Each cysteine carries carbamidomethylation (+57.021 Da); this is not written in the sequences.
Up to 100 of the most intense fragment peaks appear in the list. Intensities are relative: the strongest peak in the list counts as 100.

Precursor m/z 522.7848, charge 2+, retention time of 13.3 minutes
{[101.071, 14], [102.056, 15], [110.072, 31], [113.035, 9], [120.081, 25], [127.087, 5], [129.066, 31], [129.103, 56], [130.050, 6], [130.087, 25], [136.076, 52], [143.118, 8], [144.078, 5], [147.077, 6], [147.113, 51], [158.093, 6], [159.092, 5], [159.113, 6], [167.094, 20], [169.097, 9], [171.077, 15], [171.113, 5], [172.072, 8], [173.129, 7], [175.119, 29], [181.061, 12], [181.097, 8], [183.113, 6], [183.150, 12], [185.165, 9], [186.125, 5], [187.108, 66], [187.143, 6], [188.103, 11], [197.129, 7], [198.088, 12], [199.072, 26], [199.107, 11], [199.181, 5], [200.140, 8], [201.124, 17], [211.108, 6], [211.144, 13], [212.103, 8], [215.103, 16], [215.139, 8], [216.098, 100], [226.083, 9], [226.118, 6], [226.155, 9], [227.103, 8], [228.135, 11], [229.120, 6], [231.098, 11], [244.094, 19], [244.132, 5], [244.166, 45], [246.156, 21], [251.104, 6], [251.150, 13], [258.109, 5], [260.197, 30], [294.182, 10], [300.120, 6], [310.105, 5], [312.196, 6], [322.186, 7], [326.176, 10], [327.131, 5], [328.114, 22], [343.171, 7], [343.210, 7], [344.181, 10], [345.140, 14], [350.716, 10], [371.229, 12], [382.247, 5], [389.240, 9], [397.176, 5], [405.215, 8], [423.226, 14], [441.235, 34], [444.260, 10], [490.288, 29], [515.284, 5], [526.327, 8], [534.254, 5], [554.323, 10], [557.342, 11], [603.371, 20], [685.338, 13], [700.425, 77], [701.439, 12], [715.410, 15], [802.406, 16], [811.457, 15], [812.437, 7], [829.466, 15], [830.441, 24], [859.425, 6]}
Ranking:
1. TNEPLTEIK - fairly high
PTMs: none
Calculated mass: 1043.5499 Da
Precursor error: +4.9 ppm
Intensity explained: 40%
Bond coverage: 7 of 8
From protein: Large ribosomal subunit protein uL10 (RPP0, P05317)
Organism: Saccharomyces cerevisiae
Precursor neutral mass: 1043.555 Da
Peptide ends: one end was not made by the enzyme
Stretches of unproven order: T1-N2
Peak assignments: 147.113 y1, 260.197 y2, 389.240 y3, 490.288 y4, 603.371 y5, 700.425 y6, 350.716 y6²⁺, 829.466 y7, 216.098 b2, 345.140 b3, 129.103 y1-H2O, 130.087 y1-NH3, 371.229 y3-H2O, 811.457 y7-H2O, 812.437 y7-NH3, 198.088 b2-H2O, 199.072 b2-NH3, 327.131 b3-H2O, 328.114 b3-NH3, 188.103 a2, 344.181 LTE internal, 441.235 EPLT internal, 554.323 PLTEI internal, 102.056 imm. E

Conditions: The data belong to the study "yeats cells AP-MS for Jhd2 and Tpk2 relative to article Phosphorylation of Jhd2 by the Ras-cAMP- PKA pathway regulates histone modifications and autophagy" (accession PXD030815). organism=Saccharomyces cerevisiae. Yeast grown in YPD to OD600 1.0; bead-beater lysis; anti-FLAG or IgG bead pull-down of tagged bait; on-bead reduction, alkylation, trypsin digestion; C18 desalting; nanoLC (PepMap C18, 70 min gradient) on Q Exactive HF, DDA; Proteome Discoverer search with phosphosites. The digest was prepared with trypsin. Spectra were recorded on Q Exactive HF using HCD fragmentation.